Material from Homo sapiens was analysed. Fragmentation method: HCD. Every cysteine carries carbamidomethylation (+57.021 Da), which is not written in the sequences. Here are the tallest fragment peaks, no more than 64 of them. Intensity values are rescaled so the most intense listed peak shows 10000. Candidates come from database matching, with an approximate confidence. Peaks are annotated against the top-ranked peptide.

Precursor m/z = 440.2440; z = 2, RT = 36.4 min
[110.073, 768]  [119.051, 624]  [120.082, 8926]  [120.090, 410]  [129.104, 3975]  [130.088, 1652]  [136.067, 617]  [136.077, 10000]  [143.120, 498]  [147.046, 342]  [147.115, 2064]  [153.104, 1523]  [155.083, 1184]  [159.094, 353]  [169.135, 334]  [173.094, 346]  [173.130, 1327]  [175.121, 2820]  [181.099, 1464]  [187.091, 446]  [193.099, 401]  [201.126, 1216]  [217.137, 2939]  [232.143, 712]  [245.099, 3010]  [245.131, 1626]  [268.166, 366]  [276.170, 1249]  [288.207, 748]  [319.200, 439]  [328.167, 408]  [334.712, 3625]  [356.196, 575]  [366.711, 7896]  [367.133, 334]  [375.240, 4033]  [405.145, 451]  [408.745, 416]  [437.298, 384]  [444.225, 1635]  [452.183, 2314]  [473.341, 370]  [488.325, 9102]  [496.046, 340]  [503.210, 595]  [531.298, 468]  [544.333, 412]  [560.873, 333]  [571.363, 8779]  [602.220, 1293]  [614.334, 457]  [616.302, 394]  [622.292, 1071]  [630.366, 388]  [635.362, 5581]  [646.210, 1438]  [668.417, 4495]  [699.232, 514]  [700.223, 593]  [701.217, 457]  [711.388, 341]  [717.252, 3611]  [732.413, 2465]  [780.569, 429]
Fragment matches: 120.082 imm(F); 175.121 y1; 217.137 a2; 245.131 b2; 276.170 y2; 328.167 b3-64; 334.712 y6-64^2; 366.711 y6^2; 375.240 y3; 488.325 y4; 571.363 y5-64; 635.362 y5; 668.417 y6-64; 732.413 y6
Peptide matches:
- FPM[+15.9949]IVTR, 0.99
Chemical formula: C40H66N10O10S
Calculated monoisotopic mass: 878.4684 Da
Mass error: +5.7 ppm
Explained intensity: 54%
Cleavages seen: 6 of 6
Species: Homo sapiens
Precursor neutral mass: 878.473 Da
Order not shown by the fragments: none